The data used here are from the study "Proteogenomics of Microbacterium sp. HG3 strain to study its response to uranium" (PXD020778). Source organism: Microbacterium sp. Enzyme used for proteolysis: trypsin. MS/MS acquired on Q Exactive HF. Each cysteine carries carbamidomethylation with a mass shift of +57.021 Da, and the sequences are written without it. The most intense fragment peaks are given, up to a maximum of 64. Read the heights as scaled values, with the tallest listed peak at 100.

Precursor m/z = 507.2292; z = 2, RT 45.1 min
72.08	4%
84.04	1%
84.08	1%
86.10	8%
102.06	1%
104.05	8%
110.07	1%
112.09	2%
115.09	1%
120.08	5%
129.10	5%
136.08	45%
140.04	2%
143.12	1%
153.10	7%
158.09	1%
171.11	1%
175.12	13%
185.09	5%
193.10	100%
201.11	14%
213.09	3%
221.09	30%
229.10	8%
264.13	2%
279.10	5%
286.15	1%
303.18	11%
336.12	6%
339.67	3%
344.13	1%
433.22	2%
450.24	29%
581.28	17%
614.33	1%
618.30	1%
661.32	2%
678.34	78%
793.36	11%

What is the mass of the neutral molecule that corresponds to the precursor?
1012.444 Da, where the mass equals 2 times (m/z − 1.00728).

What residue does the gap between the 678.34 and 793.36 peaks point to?
The spacing comes out at 115.02. That corresponds to aspartate (D), residue mass 115.03.

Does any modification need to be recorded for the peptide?
No modifications to list.

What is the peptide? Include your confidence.
GYDPMFGAR
Confidence in the match: 99%

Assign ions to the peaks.
104.05 -> immonium M, 112.09 -> immonium R-NH3, 120.08 -> immonium F, 136.08 -> immonium Y, 158.09 -> y1-NH3, 175.12 -> y1, 185.09 -> DP-CO internal, 193.10 -> a2, 201.11 -> PM-CO internal, 213.09 -> DP internal, 221.09 -> b2, 229.10 -> PM internal, 279.10 -> YD internal, 286.15 -> y3-NH3, 303.18 -> y3, 336.12 -> b3, 339.67 -> y6^2, 344.13 -> DPM internal, 450.24 -> y4, 581.28 -> y5, 661.32 -> y6-NH3, 678.34 -> y6, 793.36 -> y7

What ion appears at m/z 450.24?
The signal at m/z 450.24 is annotated y4: the last 4 residues (FGAR), charge 1+.

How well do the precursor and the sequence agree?
The calculated m/z is 507.2291, so the error is +0.2 ppm.

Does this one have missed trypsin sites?
The peptide contains none.

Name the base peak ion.
m/z 193.10 corresponds to a2, i.e. the first 2 residues (GY), charge 1+, minus CO.